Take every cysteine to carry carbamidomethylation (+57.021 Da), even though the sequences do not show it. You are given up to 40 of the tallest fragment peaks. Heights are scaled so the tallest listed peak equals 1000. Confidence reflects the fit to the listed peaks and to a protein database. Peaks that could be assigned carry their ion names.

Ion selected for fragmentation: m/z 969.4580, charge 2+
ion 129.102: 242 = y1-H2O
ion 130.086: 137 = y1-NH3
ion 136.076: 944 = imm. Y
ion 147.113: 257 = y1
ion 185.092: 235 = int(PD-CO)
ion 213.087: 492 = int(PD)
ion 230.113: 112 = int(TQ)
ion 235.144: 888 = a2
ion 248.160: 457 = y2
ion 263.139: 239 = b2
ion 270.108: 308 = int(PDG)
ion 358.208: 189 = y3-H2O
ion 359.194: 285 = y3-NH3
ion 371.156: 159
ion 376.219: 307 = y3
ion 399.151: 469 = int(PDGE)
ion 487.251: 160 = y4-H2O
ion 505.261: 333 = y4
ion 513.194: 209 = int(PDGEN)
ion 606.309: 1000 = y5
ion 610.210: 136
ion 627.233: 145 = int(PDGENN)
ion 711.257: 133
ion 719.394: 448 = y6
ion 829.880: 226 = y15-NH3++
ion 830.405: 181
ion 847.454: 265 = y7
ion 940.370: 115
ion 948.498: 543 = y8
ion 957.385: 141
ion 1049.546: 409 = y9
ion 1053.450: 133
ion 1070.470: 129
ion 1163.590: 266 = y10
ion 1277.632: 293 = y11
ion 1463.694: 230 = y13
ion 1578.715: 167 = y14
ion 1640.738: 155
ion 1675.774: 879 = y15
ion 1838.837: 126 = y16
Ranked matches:
* VYPDGENNTTQITEQTK	very high, 99%
Modifications: none | Formula: C81H128N22O33 | Intensity explained: 90% | Backbone bonds with an ion: 15 of 16 | Precursor neutral mass: 1936.901 Da

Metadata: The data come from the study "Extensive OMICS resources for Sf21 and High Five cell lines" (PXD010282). The study's record names Spodoptera frugiperda and Trichoplusia ni. Conditions of this sample: strain: Sf21; material: cells; extract: tryptic peptides, high pH reversed-phase prefractionated; method: MaxQuant Andromeda peak list, HCD FTMS. Enzyme: trypsin. Note that fragments of known charge are reported as if singly charged.